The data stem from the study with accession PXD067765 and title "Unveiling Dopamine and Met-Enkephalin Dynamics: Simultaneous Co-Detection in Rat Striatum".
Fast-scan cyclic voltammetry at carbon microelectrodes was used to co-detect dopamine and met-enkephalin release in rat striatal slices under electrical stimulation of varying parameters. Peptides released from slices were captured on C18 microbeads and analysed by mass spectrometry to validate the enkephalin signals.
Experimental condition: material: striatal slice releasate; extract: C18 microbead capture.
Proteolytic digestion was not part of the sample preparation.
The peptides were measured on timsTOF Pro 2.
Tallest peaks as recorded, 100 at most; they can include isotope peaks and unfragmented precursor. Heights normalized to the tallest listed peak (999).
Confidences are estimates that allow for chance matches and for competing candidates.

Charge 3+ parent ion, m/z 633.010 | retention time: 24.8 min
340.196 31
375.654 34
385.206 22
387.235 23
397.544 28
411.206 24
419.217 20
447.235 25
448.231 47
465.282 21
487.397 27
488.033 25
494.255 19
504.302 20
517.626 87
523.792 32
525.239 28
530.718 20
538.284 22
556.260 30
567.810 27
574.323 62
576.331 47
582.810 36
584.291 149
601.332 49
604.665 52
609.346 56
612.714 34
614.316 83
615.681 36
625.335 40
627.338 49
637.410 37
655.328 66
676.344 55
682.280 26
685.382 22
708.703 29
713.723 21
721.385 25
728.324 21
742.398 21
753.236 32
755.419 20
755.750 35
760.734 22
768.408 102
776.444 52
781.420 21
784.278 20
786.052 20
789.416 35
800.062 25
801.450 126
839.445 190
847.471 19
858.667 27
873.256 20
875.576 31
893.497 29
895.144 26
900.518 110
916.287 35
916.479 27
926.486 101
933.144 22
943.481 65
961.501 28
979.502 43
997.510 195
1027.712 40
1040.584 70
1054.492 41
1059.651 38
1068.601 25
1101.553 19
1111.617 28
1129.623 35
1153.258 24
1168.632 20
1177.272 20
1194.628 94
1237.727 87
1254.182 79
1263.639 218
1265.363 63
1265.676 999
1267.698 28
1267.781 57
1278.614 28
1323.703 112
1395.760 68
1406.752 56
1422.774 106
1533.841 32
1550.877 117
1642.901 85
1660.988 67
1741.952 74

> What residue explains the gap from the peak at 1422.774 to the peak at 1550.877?
The gap equals 128.103 and corresponds to lysine (K), which has a residue mass of 128.095.

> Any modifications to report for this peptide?
No, none.

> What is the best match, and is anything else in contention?
AFQKVVAGVASALAHKYH
Est. probability: 99%

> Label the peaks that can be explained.
447.235 is y3 | 584.291 is y4 | 655.328 is y5 | 768.408 is y6 | 839.445 is y7 | 926.486 is y8 | 997.510 is y9 | 1323.703 is y13 | 1422.774 is y14 | 1550.877 is y15 | 517.626 is y15^3 | 574.323 is b5 | 801.450 is b8 | 900.518 is b9 | 1129.623 is b12 | 1741.952 is b17 | 979.502 is y9-H2O | 1533.841 is y15-NH3 | 1040.584 is b11-H2O | 1111.617 is b12-H2O | 781.420 is b16-NH3^2 | 627.338 is precursor-NH3^3